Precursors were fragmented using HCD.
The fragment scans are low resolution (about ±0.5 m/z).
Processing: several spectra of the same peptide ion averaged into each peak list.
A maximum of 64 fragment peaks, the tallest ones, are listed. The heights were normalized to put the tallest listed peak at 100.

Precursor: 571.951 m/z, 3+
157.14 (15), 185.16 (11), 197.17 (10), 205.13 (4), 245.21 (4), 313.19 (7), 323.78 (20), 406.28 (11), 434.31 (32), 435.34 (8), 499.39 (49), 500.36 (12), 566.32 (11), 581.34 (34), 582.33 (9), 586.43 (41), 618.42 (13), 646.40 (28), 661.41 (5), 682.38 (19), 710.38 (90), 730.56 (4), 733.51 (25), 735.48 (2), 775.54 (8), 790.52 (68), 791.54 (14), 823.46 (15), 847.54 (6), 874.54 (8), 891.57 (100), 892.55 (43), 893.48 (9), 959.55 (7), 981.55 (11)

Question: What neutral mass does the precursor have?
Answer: A neutral mass of 1712.831 Da follows from (m/z − 1.00728) × 3.

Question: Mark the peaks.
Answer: y4 (499.39), y5 +S (586.43), y6 +F (733.51), y7 +G (790.52), y8 +T (891.57), b4 (434.31), b5 +M[+15.9949] (581.34), b6 +E (710.38), b7 +I (823.46), b9 +TG (981.55), y1-H2O (157.14), y8-NH3 (874.54), b2-NH3 (197.17), a4 (406.28), a6 (682.38), precursor-H2O+++ (566.32), b4 13C (435.34), y4 13C (500.36), b5 13C (582.33), y7 13C (791.54), y8 13C (892.55)

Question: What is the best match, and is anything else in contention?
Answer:
  RGGYM[+15.9949]EITGFSPQVR [99%]

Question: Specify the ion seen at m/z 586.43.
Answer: Assignment for m/z 586.43: y5, i.e. the last 5 residues (SPQVR), charge 1+.

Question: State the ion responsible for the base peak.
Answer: At m/z 891.57 the ion is y8, which denotes the last 8 residues (TGFSPQVR), charge 1+.

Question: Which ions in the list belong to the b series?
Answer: b4, b5, b6, b7 and b9.